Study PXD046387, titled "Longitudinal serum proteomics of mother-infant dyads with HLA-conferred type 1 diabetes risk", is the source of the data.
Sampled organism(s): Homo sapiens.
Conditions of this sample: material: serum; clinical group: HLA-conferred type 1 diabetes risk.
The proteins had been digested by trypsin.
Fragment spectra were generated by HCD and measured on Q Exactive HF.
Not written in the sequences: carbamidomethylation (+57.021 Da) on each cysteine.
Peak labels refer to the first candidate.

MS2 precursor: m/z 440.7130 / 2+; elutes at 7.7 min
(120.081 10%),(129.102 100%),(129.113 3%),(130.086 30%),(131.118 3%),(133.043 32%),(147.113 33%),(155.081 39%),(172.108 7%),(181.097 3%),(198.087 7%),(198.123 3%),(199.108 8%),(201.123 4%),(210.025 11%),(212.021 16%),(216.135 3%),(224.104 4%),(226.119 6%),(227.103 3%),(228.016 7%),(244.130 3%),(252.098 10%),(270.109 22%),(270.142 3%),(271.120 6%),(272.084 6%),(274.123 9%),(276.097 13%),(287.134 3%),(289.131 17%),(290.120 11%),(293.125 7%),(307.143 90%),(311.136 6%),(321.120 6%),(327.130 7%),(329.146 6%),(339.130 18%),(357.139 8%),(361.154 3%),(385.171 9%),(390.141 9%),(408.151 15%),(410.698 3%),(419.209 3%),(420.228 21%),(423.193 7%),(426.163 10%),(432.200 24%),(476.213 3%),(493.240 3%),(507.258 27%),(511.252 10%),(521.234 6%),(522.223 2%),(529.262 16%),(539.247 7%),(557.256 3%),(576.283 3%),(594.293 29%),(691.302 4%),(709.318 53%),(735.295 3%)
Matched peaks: y1-H2O 129.102 | y1-NH3 130.086 | imm C(cam) 133.043 | y1 147.113 | b1 172.108 | internal SL 201.123 | b2-NH3 270.109 | internal LC 274.123 | b2 287.134 | y2-H2O 289.131 | y2-NH3 290.120 | y2 307.143 | b3-NH3 357.139 | internal SLC 361.154 | y3 420.228 | precursor-NH3++ 432.200 | y4 507.258 | b5-NH3 557.256 | y5-H2O 576.283 | y5 594.293 | y6-H2O 691.302 | y6 709.318
Best candidate: (+43.01)-KDSSLCK
How sure: 0.90
Not ruled out: none close
Elemental formula: C34H61N11O14S | Theoretical neutral mass: 879.4120 Da | Precursor mass error: -0.6 ppm | Explained intensity: 62% | Bond coverage: 6 of 6 | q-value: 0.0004 | Protein: Serotransferrin (TF, P02787) | Location: 509-515 | Species: Homo sapiens | Precursor neutral mass: 879.411 Da